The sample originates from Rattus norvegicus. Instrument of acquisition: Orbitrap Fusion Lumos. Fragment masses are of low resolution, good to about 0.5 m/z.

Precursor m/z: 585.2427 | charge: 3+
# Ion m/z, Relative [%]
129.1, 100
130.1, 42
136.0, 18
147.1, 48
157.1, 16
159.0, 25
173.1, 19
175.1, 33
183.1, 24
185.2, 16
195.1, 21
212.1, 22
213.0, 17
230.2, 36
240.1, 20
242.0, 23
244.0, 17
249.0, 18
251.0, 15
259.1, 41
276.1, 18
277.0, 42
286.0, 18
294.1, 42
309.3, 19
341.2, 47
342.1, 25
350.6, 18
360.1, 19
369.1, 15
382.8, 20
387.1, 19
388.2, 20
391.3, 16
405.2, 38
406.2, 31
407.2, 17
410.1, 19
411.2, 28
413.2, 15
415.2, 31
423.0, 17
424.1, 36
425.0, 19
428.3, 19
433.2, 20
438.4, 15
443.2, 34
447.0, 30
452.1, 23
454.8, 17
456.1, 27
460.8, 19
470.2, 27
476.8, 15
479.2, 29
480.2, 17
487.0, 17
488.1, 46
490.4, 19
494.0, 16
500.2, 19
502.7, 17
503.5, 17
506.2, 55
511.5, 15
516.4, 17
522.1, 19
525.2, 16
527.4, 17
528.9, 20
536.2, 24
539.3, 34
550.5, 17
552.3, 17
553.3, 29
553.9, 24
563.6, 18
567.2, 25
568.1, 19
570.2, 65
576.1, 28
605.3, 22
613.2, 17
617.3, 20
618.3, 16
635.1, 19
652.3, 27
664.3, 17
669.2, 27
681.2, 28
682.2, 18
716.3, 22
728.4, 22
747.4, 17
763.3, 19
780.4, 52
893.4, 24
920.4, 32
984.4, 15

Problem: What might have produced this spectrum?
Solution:
* KM[+15.9949]EM[+15.9949]EM[+15.9949]EQVFEM[+15.9949]K, probability 99%

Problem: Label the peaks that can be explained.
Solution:
- y1-H2O, 129.1
- y4, 570.2
- y1, 147.1
- b5 2+, 341.2
- y2, 294.1
- b3, 405.2
- b7 2+, 479.2
- b5, 681.2
- y5, 669.2
- b3-H2O, 387.1
- b2 or y2-H2O, 276.1
- y3, 423.0
- b4 or y4-H2O, 552.3

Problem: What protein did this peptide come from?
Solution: Septin-7 (Septin7, Q9WVC0), residues 351 to 363.

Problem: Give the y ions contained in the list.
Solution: y1, y2, y3, y4 and y5.

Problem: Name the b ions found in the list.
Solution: b3, b5 and b7.